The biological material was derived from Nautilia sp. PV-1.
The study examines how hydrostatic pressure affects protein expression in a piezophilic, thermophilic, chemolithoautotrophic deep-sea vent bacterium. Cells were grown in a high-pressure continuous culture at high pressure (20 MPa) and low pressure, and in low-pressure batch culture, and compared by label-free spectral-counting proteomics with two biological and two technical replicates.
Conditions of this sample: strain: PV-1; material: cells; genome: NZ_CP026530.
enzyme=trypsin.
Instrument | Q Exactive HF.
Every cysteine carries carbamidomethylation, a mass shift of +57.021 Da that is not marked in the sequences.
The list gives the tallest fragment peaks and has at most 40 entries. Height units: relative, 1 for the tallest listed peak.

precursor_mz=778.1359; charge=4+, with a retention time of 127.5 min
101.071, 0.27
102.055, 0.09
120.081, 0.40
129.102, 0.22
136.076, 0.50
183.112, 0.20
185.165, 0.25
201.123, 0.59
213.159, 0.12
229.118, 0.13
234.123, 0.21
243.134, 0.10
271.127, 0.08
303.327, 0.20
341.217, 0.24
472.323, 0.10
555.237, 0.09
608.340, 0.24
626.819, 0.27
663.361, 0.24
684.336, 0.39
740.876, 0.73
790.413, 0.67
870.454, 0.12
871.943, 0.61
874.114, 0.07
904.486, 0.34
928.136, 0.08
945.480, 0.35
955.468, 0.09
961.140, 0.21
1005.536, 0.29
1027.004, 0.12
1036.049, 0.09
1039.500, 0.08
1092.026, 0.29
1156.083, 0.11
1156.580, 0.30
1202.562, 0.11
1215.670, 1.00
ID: EVTNENIKEYFYVIDEHERNDALIR (very likely)
Mods: none
Share of listed intensity explained: 55%
Bond coverage: 9 of 24
Protein match: ATP-dependent RNA helicase DeaD (NAMH_1555, B9L6F6)
Position in protein: 203-227
Neutral mass: 3108.514 Da
Annotated peaks:
101.071, 0.27 <none>
102.055, 0.09 <a(1)>
120.081, 0.40 <immonium F>
129.102, 0.22 <none>
136.076, 0.50 <immonium Y>
183.112, 0.20 <none>
185.165, 0.25 <internal-VI-CO>
201.123, 0.59 <a(2)>
213.159, 0.12 <internal-VI>
229.118, 0.13 <b(2)>
234.123, 0.21 <none>
243.134, 0.10 <none>
271.127, 0.08 <none>
303.327, 0.20 <none>
341.217, 0.24 <none>
472.323, 0.10 <y(4)>
555.237, 0.09 <b(5)-H2O>
608.340, 0.24 <none>
626.819, 0.27 <y(10)^2>
663.361, 0.24 <none>
684.336, 0.39 <b(11)^2>
740.876, 0.73 <y(12)^2>
790.413, 0.67 <y(13)^2>
870.454, 0.12 <none>
871.943, 0.61 <b(14)^2>
874.114, 0.07 <none>
904.486, 0.34 <none>
928.136, 0.08 <none>
945.480, 0.35 <y(15)^2>
955.468, 0.09 <none>
961.140, 0.21 <y(23)^3>
1005.536, 0.29 <none>
1027.004, 0.12 <y(16)^2>
1036.049, 0.09 <none>
1039.500, 0.08 <b(9)-H2O>
1092.026, 0.29 <none>
1156.083, 0.11 <none>
1156.580, 0.30 <none>
1202.562, 0.11 <b(10)-H2O>
1215.670, 1.00 <none>